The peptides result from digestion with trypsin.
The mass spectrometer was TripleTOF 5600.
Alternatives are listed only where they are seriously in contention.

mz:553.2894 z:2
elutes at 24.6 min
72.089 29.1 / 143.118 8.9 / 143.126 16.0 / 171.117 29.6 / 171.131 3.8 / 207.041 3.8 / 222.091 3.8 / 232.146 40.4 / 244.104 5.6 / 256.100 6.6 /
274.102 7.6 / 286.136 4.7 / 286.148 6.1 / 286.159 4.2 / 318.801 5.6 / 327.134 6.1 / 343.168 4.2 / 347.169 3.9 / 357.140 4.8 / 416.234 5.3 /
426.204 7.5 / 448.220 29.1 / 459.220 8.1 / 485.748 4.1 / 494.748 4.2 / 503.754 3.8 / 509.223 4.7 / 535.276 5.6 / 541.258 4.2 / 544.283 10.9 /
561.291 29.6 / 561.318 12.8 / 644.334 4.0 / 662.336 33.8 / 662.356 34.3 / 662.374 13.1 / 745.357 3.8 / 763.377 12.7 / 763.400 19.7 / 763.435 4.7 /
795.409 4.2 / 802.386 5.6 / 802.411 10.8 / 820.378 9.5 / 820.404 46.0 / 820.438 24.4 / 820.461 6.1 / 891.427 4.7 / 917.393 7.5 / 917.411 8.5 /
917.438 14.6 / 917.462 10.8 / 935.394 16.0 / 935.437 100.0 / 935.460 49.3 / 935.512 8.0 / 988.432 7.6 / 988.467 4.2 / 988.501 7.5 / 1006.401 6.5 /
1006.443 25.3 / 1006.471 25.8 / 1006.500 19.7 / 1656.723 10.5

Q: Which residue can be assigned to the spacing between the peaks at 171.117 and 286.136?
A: The gap amounts to 115.019; the matching residue is aspartate (D) at residue mass 115.027.

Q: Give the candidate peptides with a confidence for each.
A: VADGTTLTDGR
ID confidence: almost certain, 99%
Also possible: none found

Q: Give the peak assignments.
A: 143.12 is a2 | 171.12 is b2 | 232.15 is y2 | 274.10 is DGT internal | 286.14 is b3 | 343.17 is b4 | 347.17 is y3 | 426.20 is b5-H2O | 448.22 is y4 | 459.22 is y9-H2O++ | 494.75 is y10-H2O++ | 503.75 is y10++ | 544.28 is precursor-H2O++ | 561.29 is y5 | 644.33 is y6-H2O | 662.36 is y6 | 745.36 is y7-H2O | 763.40 is y7 | 802.41 is y8-H2O | 820.40 is y8 | 917.44 is y9-H2O | 935.44 is y9 | 988.47 is y10-H2O | 1006.47 is y10